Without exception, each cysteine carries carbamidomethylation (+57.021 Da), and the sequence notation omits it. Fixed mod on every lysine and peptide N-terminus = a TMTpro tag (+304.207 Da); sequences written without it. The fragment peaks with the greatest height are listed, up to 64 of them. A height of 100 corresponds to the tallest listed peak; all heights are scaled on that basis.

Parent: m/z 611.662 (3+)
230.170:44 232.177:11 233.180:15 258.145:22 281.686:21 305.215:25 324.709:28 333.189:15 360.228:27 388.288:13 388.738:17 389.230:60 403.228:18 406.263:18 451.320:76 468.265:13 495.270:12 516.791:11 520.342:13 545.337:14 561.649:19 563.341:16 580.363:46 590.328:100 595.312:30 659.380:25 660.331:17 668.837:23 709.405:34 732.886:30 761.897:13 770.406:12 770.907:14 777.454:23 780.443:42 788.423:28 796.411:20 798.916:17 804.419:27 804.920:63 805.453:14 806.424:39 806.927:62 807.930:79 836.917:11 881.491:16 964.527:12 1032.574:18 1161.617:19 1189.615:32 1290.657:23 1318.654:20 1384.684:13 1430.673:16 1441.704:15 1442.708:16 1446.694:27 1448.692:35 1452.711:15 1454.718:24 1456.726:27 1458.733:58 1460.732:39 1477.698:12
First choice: TRNEM[Oxidation]TAEEK, 99%
Modified residues: oxidation on M5
Chemical formula: C63[13C]14H131N17[15N]4O27S
Theoretical neutral mass: 1831.9595 Da
Share of listed intensity explained: 34%
Bonds covered: 8 of 9
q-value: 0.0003
Measured neutral mass: 1831.964 Da
Order not fixed by the main ion series: N3-E4
Ions assigned:
230.170 44 unassigned
232.177 11 unassigned
233.180 15 unassigned
258.145 22 unassigned
281.686 21 b2^2
305.215 25 cleaved tag
324.709 28 unassigned
333.189 15 unassigned
360.228 27 unassigned
388.288 13 unassigned
388.738 17 unassigned
389.230 60 unassigned
403.228 18 b4^2
406.263 18 b1
451.320 76 y1
468.265 13 unassigned
495.270 12 unassigned
516.791 11 unassigned
520.342 13 unassigned
545.337 14 b2-NH3
561.649 19 unassigned
563.341 16 y2-NH3
580.363 46 y2
590.328 100 parent-CH4SO^3
595.312 30 unassigned
659.380 25 b3-NH3
660.331 17 unassigned
668.837 23 unassigned
709.405 34 y3
732.886 30 unassigned
761.897 13 unassigned
770.406 12 unassigned
770.907 14 unassigned
777.454 23 a4
780.443 42 y4
788.423 28 b4-NH3
796.411 20 unassigned
798.916 17 unassigned
804.419 27 unassigned
804.920 63 unassigned
805.453 14 b4
806.424 39 unassigned
806.927 62 unassigned
807.930 79 unassigned
836.917 11 unassigned
881.491 16 y5
964.527 12 y6-CH4SO
1032.574 18 unassigned
1161.617 19 unassigned
1189.615 32 b8-CH4SO
1290.657 23 unassigned
1318.654 20 b9-CH4SO
1384.684 13 unassigned
1430.673 16 unassigned
1441.704 15 unassigned
1442.708 16 unassigned
1446.694 27 unassigned
1448.692 35 unassigned
1452.711 15 unassigned
1454.718 24 unassigned
1456.726 27 unassigned
1458.733 58 unassigned
1460.732 39 unassigned
1477.698 12 unassigned

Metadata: Source species: Mus musculus. Experimental condition: run type: fraction series; material: leukemia cells from xenograft; health: CRLF2-rearranged Ph-like B-cell acute lymphoblastic leukemia; treatment: ruxolitinib in vivo; extract: TiO2 phosphopeptide enrichment; mixed channels: ruxolitinib 0, 3, 7, 28, 56 days in two xenograft models; fraction: 20. The digestion used trypsin. Run on Q Exactive HF, fragmented with HCD.